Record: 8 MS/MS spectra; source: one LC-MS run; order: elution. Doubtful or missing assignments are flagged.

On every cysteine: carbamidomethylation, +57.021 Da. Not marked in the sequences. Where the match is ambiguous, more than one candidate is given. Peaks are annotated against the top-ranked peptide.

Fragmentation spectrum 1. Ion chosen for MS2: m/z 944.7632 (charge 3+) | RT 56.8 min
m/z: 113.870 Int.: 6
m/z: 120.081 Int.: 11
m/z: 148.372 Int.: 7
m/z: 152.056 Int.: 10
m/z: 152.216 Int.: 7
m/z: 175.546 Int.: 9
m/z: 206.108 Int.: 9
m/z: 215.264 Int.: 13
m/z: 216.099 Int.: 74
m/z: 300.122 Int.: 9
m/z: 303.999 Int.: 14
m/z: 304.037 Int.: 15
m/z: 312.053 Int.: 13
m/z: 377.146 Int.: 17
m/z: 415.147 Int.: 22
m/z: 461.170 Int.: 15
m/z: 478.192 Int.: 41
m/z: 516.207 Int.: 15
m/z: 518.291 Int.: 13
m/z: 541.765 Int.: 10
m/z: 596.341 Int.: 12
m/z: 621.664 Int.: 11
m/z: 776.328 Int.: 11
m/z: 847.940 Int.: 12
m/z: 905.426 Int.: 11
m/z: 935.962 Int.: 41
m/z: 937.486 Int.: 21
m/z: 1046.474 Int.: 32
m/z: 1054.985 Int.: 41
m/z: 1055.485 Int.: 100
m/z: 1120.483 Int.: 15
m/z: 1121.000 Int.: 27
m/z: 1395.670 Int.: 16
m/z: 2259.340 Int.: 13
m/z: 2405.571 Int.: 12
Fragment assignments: 518.291 = y4, 937.486 = y8, 905.426 = y17^2+, 1054.985 = y20^2+, 1120.483 = y21^2+, 216.099 = b2, 478.192 = b4, 1046.474 = y20-NH3^2+, 461.170 = b4-NH3, 377.146 = NFD internal, 415.147 = PSDD internal, 120.081 = imm F, 1055.485 = y20^2+ isotope
Sequences that fit:
1. TNFDIMPSDDTAQANQGSPNHANKEK isolated at M+2 [0.85]
Modifications: none
Calculated monoisotopic mass: 2829.2624 Da
Bonds covered: 7 of 25

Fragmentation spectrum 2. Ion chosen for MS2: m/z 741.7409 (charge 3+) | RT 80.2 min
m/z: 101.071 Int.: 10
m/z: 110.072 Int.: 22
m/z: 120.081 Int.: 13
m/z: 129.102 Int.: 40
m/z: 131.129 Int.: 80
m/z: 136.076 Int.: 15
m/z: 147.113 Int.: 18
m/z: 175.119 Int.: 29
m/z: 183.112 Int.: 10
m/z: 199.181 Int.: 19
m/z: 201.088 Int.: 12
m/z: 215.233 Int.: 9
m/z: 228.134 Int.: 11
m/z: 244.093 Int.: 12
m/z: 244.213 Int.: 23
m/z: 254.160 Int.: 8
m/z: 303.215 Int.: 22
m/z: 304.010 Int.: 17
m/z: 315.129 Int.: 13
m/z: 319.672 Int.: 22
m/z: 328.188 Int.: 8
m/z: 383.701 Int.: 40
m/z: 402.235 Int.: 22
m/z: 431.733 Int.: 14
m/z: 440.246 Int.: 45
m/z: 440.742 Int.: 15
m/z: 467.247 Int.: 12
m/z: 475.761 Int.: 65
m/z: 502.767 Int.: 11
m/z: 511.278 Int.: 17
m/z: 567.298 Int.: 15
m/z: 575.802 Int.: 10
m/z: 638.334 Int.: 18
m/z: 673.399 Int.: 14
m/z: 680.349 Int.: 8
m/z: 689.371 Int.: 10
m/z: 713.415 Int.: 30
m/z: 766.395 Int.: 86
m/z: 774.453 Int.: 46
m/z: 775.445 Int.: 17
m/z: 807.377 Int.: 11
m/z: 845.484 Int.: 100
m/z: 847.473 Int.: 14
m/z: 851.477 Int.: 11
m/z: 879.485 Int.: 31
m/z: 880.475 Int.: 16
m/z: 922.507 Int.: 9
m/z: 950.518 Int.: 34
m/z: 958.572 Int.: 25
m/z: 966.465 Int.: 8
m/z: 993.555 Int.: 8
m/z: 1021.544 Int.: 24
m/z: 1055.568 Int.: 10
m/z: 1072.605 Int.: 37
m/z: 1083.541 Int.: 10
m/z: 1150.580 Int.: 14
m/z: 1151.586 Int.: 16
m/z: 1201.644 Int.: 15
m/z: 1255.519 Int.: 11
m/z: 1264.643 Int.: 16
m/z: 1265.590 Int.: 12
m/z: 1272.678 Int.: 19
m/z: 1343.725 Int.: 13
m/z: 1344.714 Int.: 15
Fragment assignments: 175.119 = y1, 303.215 = y2, 673.399 = y5, 774.453 = y6, 845.484 = y7, 958.572 = y8, 1072.605 = y9, 1201.644 = y10, 1272.678 = y11, 1343.725 = y12, 254.160 = b2, 567.298 = b5, 638.334 = b6, 319.672 = b6^2+, 766.395 = b7, 383.701 = b7^2+, 879.485 = b8, 440.246 = b8^2+, 950.518 = b9, 475.761 = b9^2+, 1021.544 = b10, 511.278 = b10^2+, 1150.580 = b11, 575.802 = b11^2+, 1264.643 = b12, 689.371 = b13^2+, 1055.568 = y9-NH3, 431.733 = b8-NH3^2+, 467.247 = b9-NH3^2+, 502.767 = b10-NH3^2+, 680.349 = b13-H2O^2+, 993.555 = a10, 201.088 = AE internal, 228.134 = NI internal, 244.093 = EN internal, 315.129 = AEN internal, 101.071 = imm Q, 1151.586 = b11 isotope
Sequences that fit:
1. RPQANAQLAAENIATQLEKR isolated at M+1 [0.99]
Modifications: none
Calculated monoisotopic mass: 2221.1927 Da
Bonds covered: 14 of 19

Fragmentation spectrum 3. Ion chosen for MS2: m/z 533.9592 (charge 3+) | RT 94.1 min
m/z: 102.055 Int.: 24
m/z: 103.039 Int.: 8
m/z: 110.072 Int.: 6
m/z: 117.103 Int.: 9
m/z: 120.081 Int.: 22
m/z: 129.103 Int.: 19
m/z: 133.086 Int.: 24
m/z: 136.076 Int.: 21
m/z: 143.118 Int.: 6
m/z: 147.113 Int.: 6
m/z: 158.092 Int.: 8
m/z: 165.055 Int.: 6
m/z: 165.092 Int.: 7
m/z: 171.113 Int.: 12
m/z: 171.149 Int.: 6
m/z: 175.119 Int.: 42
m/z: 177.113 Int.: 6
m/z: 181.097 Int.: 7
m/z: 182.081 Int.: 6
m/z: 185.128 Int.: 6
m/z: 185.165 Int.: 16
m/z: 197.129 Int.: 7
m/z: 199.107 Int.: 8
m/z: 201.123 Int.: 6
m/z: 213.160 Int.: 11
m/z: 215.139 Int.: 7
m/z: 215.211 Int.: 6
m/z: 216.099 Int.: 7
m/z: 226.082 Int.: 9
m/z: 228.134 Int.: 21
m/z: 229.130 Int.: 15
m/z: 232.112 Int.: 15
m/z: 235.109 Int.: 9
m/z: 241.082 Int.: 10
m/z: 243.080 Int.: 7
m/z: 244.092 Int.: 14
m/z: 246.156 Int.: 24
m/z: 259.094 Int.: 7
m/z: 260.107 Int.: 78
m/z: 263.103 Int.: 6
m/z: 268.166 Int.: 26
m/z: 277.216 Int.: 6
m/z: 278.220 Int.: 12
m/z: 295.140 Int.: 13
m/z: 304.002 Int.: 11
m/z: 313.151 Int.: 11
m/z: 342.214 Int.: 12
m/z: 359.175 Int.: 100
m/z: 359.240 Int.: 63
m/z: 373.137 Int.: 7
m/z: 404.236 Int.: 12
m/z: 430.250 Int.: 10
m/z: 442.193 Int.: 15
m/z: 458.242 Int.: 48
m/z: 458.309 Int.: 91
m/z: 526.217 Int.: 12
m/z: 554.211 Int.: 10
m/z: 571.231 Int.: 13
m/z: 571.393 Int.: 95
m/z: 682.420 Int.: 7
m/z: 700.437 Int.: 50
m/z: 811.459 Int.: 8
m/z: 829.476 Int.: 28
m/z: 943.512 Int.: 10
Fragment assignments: 175.119 = y1, 246.156 = y2, 359.240 = y3, 458.309 = y4, 571.393 = y5, 700.437 = y6, 829.476 = y7, 943.512 = y8, 260.107 = b2, 359.175 = b3, 458.242 = b4, 158.092 = y1-NH3, 229.130 = y2-NH3, 342.214 = y3-NH3, 682.420 = y6-H2O, 232.112 = a2, 430.250 = a4, 171.113 = PT-CO internal, 181.097 = PT-H2O internal, 185.128 = IA internal, 185.165 = LV-CO internal, 197.129 = VP internal, 199.107 = PT internal, 213.160 = LV internal, 216.099 = TN internal, 226.082 = NE-H2O internal, 241.082 = EE-H2O internal, 244.092 = NE internal, 259.094 = EE internal, 295.140 = PTN-H2O internal, 313.151 = PTN internal, 373.137 = NEE internal, 442.193 = PTNE internal, 102.055 = imm E
Sequences that fit:
1. VCVVPTNEELVIAR isolated at M+1 [0.99]
Modifications: only the fixed ones
Calculated monoisotopic mass: 1597.8498 Da
Bonds covered: 11 of 13

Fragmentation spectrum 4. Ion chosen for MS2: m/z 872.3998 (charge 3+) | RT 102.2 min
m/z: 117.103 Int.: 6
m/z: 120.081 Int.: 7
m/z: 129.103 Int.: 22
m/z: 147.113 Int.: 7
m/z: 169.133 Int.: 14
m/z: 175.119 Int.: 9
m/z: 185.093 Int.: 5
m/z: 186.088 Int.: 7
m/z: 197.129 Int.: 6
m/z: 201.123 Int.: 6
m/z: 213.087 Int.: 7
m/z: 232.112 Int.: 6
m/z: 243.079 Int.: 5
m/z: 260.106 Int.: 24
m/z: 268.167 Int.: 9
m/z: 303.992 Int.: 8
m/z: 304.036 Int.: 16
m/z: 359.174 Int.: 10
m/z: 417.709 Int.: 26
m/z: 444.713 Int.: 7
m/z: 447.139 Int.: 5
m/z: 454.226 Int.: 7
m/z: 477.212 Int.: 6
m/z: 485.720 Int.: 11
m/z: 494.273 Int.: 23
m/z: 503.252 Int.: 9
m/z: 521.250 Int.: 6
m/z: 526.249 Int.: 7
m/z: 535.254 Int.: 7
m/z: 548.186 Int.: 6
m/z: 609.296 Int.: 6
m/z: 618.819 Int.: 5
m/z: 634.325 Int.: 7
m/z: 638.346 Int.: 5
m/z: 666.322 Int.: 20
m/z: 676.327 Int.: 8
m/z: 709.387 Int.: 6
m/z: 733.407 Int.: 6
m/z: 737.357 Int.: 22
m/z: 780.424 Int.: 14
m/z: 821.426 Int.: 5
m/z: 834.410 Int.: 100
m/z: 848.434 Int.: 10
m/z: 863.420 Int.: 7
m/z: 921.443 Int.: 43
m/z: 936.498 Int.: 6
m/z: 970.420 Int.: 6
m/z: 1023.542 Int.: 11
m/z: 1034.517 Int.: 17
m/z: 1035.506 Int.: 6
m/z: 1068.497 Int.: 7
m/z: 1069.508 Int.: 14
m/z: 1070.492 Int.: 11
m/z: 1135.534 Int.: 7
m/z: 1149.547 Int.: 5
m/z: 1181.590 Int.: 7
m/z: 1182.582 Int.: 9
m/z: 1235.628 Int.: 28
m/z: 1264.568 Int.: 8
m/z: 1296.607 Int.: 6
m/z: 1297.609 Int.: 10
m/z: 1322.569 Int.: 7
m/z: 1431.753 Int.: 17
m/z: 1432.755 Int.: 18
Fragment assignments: 175.119 = y1, 494.273 = y4, 609.296 = y5, 666.322 = y6, 737.357 = y7, 834.410 = y8, 417.709 = y8^2+, 921.443 = y9, 1149.547 = y11, 260.106 = b2, 359.174 = b3, 733.407 = b6, 848.434 = b7, 444.713 = b8-NH3^2+, 232.112 = a2, 185.093 = SP internal, 201.123 = LS internal, 447.139 = N(+0.98)TDD internal, 120.081 = imm F
Sequences that fit:
1. VCVFKVDGETN(+0.98)TDDLSPAGDAFTR [0.85]
2. VCVFKVDGETNTDDLSPAGDAFTR isolated at M+1 [0.05]
Modifications: deamidation on N11
Calculated monoisotopic mass: 2614.1857 Da
Precursor error: -3.1 ppm
Bonds covered: 12 of 23

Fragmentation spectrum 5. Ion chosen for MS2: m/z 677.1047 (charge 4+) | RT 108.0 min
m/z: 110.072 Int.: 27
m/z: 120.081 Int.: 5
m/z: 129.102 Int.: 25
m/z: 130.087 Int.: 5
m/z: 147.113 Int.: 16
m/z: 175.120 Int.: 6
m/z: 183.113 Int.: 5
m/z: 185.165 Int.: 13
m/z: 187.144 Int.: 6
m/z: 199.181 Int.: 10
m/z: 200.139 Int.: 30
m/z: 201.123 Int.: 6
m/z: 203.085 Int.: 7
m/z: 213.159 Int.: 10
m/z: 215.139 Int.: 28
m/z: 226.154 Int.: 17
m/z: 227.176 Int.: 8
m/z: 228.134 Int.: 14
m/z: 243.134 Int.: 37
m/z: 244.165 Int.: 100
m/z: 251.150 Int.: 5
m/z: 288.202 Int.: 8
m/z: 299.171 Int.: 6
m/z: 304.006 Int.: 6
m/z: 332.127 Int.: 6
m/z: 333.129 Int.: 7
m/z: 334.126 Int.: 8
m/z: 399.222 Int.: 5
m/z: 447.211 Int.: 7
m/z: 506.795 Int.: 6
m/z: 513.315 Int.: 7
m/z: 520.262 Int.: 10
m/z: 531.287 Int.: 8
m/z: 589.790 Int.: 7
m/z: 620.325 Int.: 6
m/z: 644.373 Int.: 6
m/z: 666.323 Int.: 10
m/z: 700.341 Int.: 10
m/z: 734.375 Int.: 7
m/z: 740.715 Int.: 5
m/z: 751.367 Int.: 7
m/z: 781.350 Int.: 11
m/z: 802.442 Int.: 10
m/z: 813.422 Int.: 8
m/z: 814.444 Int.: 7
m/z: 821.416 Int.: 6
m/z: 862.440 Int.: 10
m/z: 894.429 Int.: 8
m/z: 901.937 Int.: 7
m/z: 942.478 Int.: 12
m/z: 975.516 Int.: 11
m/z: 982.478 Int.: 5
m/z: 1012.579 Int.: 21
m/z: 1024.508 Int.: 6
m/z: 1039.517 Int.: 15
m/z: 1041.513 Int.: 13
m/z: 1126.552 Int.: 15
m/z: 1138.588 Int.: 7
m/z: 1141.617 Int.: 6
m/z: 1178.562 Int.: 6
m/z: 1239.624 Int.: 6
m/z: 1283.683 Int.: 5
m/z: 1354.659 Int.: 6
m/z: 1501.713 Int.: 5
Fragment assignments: 147.113 = y1, 244.165 = y2, 1024.508 = y9, 821.416 = y22^3+, 243.134 = b2, 399.222 = b4, 1283.683 = b12, 129.102 = y1-H2O, 130.087 = y1-NH3, 226.154 = y2-H2O, 1039.517 = b10-H2O, 520.262 = b10-H2O^2+, 215.139 = a2, 110.072 = imm H, 120.081 = imm F
Sequences that fit:
1. LEVGVDKDNSLLHFIN(+0.98)SHLNVDPK isolated at M+1 [0.45]
2. LEVGVDKDNSLLHFINSHLN(+0.98)VDPK isolated at M+1 [0.40]

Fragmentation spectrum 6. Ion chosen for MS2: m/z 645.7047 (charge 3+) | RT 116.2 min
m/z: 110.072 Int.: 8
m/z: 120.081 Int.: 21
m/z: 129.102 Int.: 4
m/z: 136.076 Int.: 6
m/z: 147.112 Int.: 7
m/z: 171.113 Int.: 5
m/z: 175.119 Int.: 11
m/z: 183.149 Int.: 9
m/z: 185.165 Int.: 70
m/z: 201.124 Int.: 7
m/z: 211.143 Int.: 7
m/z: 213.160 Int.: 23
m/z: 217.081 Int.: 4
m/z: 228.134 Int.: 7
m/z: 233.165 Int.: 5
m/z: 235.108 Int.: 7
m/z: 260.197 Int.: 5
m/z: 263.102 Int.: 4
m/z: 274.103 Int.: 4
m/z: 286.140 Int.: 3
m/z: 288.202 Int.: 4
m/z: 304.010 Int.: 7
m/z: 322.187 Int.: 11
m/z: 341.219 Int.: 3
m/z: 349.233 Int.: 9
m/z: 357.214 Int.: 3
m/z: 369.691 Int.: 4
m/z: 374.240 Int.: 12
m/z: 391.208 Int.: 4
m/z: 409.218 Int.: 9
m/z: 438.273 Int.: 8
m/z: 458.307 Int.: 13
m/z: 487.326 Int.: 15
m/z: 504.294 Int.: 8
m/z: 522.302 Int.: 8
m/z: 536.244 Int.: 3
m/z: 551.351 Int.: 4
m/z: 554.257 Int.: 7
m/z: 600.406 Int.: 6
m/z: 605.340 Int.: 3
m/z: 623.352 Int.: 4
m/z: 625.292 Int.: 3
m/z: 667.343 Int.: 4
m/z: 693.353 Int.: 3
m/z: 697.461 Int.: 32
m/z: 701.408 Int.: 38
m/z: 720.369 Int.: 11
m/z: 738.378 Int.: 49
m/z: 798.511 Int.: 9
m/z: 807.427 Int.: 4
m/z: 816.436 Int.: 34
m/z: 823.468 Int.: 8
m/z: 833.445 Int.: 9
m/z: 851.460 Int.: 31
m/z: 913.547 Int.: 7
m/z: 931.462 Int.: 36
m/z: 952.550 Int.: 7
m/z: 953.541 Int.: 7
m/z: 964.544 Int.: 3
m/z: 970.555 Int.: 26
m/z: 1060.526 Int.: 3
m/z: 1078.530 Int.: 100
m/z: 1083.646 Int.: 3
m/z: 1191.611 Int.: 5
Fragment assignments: 147.112 = y1, 260.197 = y2, 374.240 = y3, 487.326 = y4, 600.406 = y5, 697.461 = y6, 349.233 = y6^2+, 798.511 = y7, 970.555 = y9, 1083.646 = y10, 322.187 = b3, 409.218 = b4, 522.302 = b5, 623.352 = b6, 738.378 = b7, 369.691 = b7^2+, 851.460 = b8, 964.544 = b9, 129.102 = y1-H2O, 357.214 = y3-NH3, 952.550 = y9-H2O, 391.208 = b4-H2O, 504.294 = b5-H2O, 605.340 = b6-H2O, 720.369 = b7-H2O, 833.445 = b8-H2O, 823.468 = a8, 274.103 = GN(+0.98)T internal, 286.140 = IGN(+0.98) internal, 341.219 = ILN internal, 438.273 = PILN internal, 551.351 = PILNL internal, 110.072 = imm H
Sequences that fit:
1. IAHSITDIIGN(+0.98)TPILNLK isolated at M+1 [0.90]
Modifications: deamidation on N11
Calculated monoisotopic mass: 1933.0884 Da
Bonds covered: 14 of 17

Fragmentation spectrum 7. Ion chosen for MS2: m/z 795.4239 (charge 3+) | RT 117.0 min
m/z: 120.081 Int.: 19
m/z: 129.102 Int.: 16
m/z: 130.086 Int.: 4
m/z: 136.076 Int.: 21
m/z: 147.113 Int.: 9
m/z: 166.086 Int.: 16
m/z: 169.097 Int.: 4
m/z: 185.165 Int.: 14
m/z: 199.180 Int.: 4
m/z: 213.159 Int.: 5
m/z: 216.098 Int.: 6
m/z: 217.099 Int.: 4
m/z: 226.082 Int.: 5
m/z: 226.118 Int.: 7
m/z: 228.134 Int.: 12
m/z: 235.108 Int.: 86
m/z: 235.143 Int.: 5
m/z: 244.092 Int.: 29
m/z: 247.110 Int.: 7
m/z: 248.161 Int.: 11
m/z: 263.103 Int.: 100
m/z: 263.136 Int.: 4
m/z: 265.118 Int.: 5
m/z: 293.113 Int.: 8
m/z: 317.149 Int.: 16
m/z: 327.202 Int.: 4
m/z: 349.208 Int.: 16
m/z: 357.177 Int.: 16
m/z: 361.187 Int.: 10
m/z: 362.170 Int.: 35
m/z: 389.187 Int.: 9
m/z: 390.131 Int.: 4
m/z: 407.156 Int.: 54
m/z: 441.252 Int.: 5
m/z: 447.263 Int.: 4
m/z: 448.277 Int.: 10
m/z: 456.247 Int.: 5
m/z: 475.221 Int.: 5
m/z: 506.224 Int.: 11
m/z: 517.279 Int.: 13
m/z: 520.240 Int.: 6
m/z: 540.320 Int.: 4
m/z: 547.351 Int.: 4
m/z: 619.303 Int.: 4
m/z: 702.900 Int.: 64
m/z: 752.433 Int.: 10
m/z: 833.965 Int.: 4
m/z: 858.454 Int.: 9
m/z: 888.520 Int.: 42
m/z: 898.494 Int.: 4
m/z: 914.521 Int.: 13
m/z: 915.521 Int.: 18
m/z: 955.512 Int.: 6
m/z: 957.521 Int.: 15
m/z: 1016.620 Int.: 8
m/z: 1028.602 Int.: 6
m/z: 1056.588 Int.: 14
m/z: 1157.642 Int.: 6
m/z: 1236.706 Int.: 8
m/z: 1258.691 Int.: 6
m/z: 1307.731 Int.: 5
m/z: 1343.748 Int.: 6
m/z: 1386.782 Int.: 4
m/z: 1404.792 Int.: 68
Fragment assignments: 147.113 = y1, 248.161 = y2, 349.208 = y3, 448.277 = y4, 888.520 = y8, 1016.620 = y9, 1236.706 = y11, 1307.731 = y12, 1404.792 = y13, 702.900 = y13^2+, 752.433 = y14^2+, 833.965 = y15^2+, 898.494 = y16^2+, 955.512 = y17^2+, 263.103 = b2, 362.170 = b3, 129.102 = y1-H2O, 130.086 = y1-NH3, 1386.782 = y13-H2O, 235.108 = a2, 169.097 = PA internal, 185.165 = VI-CO internal, 213.159 = VI internal, 216.098 = NE-CO internal, 226.082 = NE-H2O internal, 226.118 = PAG internal, 228.134 = IN internal, 244.092 = NE internal, 265.118 = EY-CO internal, 293.113 = EY internal, 327.202 = VIN internal, 357.177 = INE internal, 407.156 = NEY internal, 441.252 = PMLV internal, 456.247 = VINE internal, 506.224 = NEYV internal, 517.279 = PAGYK internal, 520.240 = INEY internal, 540.320 = PMLVV internal, 120.081 = imm F, 136.076 = imm Y
Sequences that fit:
1. N(+0.98)FVINEYVPAGYKPMLVVTTK [0.90]
Modifications: deamidation on N1
Calculated monoisotopic mass: 2383.2498 Da
Precursor error: +0.0 ppm
Bonds covered: 15 of 20

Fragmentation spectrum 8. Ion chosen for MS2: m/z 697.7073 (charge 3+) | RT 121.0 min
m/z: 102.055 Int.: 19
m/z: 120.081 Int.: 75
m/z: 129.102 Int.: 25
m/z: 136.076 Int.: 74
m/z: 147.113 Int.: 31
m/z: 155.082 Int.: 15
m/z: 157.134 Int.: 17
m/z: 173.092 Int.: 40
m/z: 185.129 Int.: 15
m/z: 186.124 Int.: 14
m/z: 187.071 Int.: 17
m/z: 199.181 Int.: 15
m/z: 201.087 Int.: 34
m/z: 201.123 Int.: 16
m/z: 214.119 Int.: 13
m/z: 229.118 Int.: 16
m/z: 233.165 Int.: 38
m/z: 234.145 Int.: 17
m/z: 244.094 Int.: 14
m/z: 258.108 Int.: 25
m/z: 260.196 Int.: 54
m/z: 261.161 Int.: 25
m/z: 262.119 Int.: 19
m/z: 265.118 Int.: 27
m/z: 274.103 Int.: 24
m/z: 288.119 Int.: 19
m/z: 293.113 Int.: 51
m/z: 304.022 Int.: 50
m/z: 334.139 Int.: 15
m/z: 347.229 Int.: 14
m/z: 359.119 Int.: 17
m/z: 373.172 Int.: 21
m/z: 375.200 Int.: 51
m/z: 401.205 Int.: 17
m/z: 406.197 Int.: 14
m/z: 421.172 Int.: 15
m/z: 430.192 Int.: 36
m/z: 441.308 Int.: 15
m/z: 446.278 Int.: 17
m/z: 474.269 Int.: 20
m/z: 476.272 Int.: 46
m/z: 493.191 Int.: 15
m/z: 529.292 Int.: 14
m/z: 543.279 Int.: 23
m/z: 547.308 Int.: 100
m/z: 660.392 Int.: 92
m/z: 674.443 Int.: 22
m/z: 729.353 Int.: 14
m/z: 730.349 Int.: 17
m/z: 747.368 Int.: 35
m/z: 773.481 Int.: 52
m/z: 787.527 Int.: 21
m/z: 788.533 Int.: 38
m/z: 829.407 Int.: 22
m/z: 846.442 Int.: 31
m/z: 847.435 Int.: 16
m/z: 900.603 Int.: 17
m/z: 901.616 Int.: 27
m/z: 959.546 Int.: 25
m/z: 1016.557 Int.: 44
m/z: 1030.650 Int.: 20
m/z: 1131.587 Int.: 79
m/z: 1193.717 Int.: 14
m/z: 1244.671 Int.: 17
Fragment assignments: 147.113 = y1, 260.196 = y2, 476.272 = y4, 547.308 = y5, 660.392 = y6, 773.481 = y7, 959.546 = y9, 1016.557 = y10, 1244.671 = y12, 261.161 = b2, 375.200 = b3, 474.269 = b4, 747.368 = b7, 846.442 = b8, 1131.587 = b11, 129.102 = y1-H2O, 529.292 = y5-H2O, 729.353 = b7-H2O, 730.349 = b7-NH3, 829.407 = b8-NH3, 233.165 = a2, 446.278 = a4, 155.082 = AT-H2O internal, 157.134 = LA-CO internal, 173.092 = AT internal, 185.129 = LA internal, 186.124 = NV-CO internal, 187.071 = GE internal, 201.123 = VT internal, 214.119 = NV internal, 229.118 = ID internal, 244.094 = GGE internal, 262.119 = FN internal, 274.103 = TGD internal, 288.119 = ATD internal, 359.119 = DGGE internal, 373.172 = VTGD internal, 401.205 = LATD internal, 102.055 = imm E, 120.081 = imm F
Sequences that fit:
1. IFNVTGDVIDGGELLATDLK isolated at M+1 [0.99]
Modifications: none
Calculated monoisotopic mass: 2089.0943 Da
Bonds covered: 13 of 19

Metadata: Sample origin: Helicobacter cinaedi CCUG 18818 = ATCC BAA-847. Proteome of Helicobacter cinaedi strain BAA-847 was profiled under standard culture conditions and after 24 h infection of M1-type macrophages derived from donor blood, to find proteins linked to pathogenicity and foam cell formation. Experimental condition: strain: ATCC BAA-847. Cleavage enzyme: trypsin. Measured on Q Exactive HF.